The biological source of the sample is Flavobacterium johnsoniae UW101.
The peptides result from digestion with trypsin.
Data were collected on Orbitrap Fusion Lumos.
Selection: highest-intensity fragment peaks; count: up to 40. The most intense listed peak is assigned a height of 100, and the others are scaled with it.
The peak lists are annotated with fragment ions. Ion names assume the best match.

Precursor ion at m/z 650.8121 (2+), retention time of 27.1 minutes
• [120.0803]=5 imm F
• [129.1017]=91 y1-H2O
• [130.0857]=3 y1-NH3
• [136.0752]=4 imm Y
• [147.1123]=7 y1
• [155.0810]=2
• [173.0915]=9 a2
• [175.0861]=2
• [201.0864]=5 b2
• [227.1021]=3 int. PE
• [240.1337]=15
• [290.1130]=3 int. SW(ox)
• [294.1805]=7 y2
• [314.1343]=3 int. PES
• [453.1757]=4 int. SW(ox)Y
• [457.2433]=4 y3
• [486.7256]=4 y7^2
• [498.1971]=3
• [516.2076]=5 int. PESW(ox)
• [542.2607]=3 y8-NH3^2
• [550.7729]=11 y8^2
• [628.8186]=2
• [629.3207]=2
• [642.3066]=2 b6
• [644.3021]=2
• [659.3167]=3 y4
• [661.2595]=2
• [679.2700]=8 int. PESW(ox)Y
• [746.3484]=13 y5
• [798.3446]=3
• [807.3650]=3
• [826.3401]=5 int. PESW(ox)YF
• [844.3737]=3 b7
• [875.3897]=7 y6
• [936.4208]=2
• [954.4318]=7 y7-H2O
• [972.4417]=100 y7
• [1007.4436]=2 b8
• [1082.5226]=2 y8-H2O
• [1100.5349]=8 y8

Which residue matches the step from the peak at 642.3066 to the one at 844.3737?
A gap of 202.0671 fits tryptophan (W) with oxidation, residue mass 202.0742.

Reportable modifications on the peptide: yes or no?
Yes, the peptide has oxidation on W7.

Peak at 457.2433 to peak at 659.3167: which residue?
The distance between the peaks is 202.0734, which fits the residue mass of tryptophan (W) with oxidation, 202.0742.

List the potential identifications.
1. AEKPESW(ox)YFK (0.90)

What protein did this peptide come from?
Outer membrane protein beta-barrel domain-containing protein (Fjoh_1311, A5FKD0), residues 24 to 33.

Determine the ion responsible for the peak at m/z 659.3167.
m/z 659.3167 is due to y4, that is, the last 4 residues (WYFK), charge 1+.

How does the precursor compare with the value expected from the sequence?
The theoretical value, m/z 650.8141, yields a relative error of -3.0 ppm.

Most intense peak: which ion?
m/z: 972.4417 | Ion: y7 | Description: the last 7 residues (PESWYFK), charge 1+